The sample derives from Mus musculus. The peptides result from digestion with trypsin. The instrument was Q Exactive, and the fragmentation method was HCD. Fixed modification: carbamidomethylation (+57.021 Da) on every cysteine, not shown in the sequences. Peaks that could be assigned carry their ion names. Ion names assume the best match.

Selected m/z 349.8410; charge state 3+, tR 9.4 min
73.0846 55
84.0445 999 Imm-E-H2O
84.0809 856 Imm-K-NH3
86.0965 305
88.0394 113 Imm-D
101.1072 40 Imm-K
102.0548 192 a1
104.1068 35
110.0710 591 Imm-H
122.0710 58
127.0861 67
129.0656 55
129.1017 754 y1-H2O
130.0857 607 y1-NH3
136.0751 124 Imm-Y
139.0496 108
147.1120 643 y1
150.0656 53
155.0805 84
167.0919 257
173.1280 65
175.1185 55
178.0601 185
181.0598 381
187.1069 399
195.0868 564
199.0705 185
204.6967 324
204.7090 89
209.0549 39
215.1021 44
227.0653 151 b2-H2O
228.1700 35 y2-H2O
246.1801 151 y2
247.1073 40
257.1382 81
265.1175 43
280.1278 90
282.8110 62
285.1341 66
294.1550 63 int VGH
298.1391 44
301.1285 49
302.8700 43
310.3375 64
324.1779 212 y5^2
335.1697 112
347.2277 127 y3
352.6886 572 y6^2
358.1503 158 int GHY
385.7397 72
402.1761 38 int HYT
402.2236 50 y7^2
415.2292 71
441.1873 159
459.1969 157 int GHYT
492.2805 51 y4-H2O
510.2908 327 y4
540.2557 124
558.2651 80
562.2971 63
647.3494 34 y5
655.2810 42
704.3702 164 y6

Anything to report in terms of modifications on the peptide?
No reportable modification.

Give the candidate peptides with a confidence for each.
EDVGHYTVK
Confidence in the match: 99%

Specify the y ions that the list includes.
y1, y2, y3, y4, y5, y6 and y7.

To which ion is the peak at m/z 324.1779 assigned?
mz=324.1779; ion=y5^2; description=the last 5 residues (HYTVK), charge 2+

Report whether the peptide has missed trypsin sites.
Missed sites: 0.

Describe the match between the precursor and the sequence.
Compared with the calculated m/z (349.8417), the error amounts to -2.0 ppm.